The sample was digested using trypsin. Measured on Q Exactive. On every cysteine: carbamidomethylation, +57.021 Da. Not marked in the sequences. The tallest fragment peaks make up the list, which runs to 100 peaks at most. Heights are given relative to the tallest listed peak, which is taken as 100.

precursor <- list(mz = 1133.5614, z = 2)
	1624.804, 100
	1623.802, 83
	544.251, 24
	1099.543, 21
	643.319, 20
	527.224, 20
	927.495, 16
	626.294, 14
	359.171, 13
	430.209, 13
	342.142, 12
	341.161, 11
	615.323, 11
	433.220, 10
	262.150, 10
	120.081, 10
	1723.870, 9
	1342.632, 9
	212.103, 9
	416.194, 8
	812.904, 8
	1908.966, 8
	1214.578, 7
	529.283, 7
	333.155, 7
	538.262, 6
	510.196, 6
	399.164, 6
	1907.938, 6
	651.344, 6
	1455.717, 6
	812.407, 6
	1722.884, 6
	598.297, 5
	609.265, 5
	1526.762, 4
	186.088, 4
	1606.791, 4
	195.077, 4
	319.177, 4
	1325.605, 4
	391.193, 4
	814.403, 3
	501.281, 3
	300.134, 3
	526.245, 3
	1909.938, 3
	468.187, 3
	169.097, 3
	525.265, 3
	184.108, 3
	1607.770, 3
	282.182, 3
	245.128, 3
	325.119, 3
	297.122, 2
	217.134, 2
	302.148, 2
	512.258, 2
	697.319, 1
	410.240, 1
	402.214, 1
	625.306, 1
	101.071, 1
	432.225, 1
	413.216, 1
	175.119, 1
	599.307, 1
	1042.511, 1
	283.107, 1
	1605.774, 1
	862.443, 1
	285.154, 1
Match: NPFGQVPAFEDGDLKLFESR
Est. probability: 0.99
Modified residues: none
Formula: C103H152N26O32
Precursor mass error: +0.7 ppm
Intensity explained: 74%
Backbone bonds with an ion: 12 of 19
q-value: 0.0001
Order taken from the database: N1-P2, F9-K15
Peak annotations: 175.119 y1 | 262.150 y2 | 391.193 y3 | 538.262 y4 | 651.344 y5 | 1455.717 y12 | 1526.762 y13 | 1623.802 y14 | 812.407 y14++ | 1722.884 y15 | 1907.938 y17 | 212.103 b2 | 359.171 b3 | 416.194 b4 | 544.251 b5 | 643.319 b6 | 245.128 y2-NH3 | 1605.774 y14-H2O | 1606.791 y14-NH3 | 195.077 b2-NH3 | 341.161 b3-H2O | 342.142 b3-NH3 | 399.164 b4-NH3 | 526.245 b5-H2O | 527.224 b5-NH3 | 625.306 b6-H2O | 626.294 b6-NH3 | 184.108 a2 | 615.323 a6 | 169.097 int. PA | 186.088 int. GQ | 285.154 int. GQV | 302.148 int. PFG | 333.155 int. FGQ | 430.209 int. PFGQ | 432.225 int. FGQV | 101.071 immonium Q | 120.081 immonium F | 812.904 y14++ iso1 | 1624.804 y14 iso1